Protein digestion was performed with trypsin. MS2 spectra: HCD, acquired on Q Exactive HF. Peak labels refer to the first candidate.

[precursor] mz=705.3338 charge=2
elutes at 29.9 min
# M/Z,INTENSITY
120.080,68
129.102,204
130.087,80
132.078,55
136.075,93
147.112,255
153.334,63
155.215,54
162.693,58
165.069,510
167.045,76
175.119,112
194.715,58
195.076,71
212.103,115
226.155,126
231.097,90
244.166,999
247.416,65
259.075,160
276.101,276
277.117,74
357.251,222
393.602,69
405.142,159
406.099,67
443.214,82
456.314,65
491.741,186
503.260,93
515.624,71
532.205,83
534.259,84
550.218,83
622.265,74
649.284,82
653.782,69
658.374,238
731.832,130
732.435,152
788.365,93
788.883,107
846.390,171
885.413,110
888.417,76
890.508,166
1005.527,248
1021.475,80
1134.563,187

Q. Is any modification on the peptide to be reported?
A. Yes. Modification entry: oxidation on M1.

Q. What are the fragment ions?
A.
y2 244.166
b2 276.101
y1 147.112
y9 1005.527
y3 357.251
y1-H2O 129.102
y10 1134.563
y8 890.508
b2-NH3 259.075
b3 405.142
y6 732.435
y2-H2O 226.155
b2-CH4SO 212.103
y9(2+) 503.260
y1-NH3 130.087
internal-FE 277.117
immonium F 120.080
y4 456.314

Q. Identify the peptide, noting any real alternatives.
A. M[Oxidation]QEDGTFEVLPK (near certain)

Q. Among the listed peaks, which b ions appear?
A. b2 and b3.

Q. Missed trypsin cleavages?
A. None.

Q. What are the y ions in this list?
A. y1, y2, y3, y4, y6, y8, y9 and y10.

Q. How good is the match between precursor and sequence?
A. Calc. m/z 705.3345, error -1.0 ppm.